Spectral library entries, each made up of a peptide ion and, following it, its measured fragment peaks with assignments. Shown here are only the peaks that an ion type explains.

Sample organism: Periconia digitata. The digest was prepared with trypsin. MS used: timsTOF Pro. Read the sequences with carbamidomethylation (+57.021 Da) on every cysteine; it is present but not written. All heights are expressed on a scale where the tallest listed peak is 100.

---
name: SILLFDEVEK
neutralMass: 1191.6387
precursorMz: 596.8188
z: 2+
ms2:
  - [766.358, 100, "y6"]
  - [879.441, 99, "y7"]
  - [992.523, 96, "y8"]
  - [619.288, 19, "y5"]
  - [314.202, 8, "b3"]
  - [748.348, 4, "y6-H2O"]
  - [818.428, 3, "b7"]
  - [491.210, 2, "int. FDEV"]
  - [574.356, 2, "b5"]
  - [375.217, 1, "y3"]
  - [601.283, 1, "y5-H2O"]
Match confidence: almost certain

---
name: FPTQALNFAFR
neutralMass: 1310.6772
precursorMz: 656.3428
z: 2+
ms2:
  - [1311.673, 100, "prec"]
  - [1164.620, 23, "y10"]
  - [838.453, 16, "y7"]
  - [1067.558, 13, "y9"]
  - [966.508, 10, "y8"]
  - [767.415, 8, "y6"]
  - [654.331, 5, "y5"]
  - [540.291, 3, "y4"]
  - [1050.540, 3, "y9-NH3"]
  - [647.335, 3, "prec-H2O++"]
  - [1147.587, 2, "y10-NH3"]
  - [949.488, 2, "y8-NH3"]
  - [545.266, 1, "b5"]
  - [393.223, 1, "y3"]
  - [534.279, 1, "y9++"]
Match confidence: almost certain

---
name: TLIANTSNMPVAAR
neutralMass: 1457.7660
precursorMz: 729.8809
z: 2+
ms2:
  - [1458.758, 100, "prec"]
  - [1131.555, 74, "y11"]
  - [946.464, 54, "b9"]
  - [845.426, 52, "y8"]
  - [1060.515, 51, "y10"]
  - [1244.639, 48, "y12"]
  - [513.310, 40, "b5"]
  - [758.390, 35, "y7"]
  - [1042.489, 20, "y10-H2O"]
  - [644.350, 14, "y6"]
  - [328.219, 12, "b3"]
  - [399.253, 12, "b4"]
  - [1113.544, 10, "y11-H2O"]
  - [613.815, 8, "y12-H2O++"]
  - [496.278, 6, "b5-NH3"]
  - [317.190, 5, "y3"]
  - [1357.718, 5, "y13"]
  - [797.405, 5, "b8-H2O"]
  - [929.456, 4, "y9-NH3"]
  - [828.391, 4, "y8-NH3"]
  - [815.411, 4, "b8"]
  - [400.215, 4, "int. IANT"]
  - [1114.519, 4, "y11-NH3"]
  - [684.367, 3, "b7-NH3"]
  - [299.168, 3, "int. IAN"]
Match confidence: almost certain